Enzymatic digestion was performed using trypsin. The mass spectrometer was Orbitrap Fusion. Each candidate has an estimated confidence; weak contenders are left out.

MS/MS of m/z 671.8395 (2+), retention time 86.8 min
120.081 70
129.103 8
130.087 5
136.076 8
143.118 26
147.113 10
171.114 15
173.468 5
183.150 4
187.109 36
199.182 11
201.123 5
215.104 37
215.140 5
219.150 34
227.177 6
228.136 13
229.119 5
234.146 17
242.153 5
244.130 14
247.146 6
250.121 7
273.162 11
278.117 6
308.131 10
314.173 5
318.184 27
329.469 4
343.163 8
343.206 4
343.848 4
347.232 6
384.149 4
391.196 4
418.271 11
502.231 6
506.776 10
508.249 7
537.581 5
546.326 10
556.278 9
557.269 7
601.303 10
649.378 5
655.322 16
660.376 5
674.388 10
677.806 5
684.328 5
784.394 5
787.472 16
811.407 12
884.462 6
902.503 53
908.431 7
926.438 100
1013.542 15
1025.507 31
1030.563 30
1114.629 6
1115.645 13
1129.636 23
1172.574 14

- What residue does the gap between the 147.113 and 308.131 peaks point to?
  A gap of 161.018 fits cysteine (C) with carboxymethylation, residue mass 161.015.

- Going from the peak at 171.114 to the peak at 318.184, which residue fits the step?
  Subtraction gives 147.070, which matches the residue mass of phenylalanine (F) (147.068).

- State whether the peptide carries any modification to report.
  Yes. Modification entry: deamidation on N5 and carboxymethylation on C11.

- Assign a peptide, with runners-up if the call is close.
  #1 GIFVN[Deamidated]GVFTVC[Carboxymethyl]K - 99%

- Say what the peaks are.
  926.438: y8, 120.081: immonium F, 1025.507: y9, 318.184: b3, 143.118: a2, 655.322: y5, 171.114: b2, 1172.574: y10, 811.407: y7, 147.113: y1, 308.131: y2, 129.103: y1-H2O, 508.249: y4, 908.431: y8-H2O, 130.087: y1-NH3

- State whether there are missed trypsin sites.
  No, none.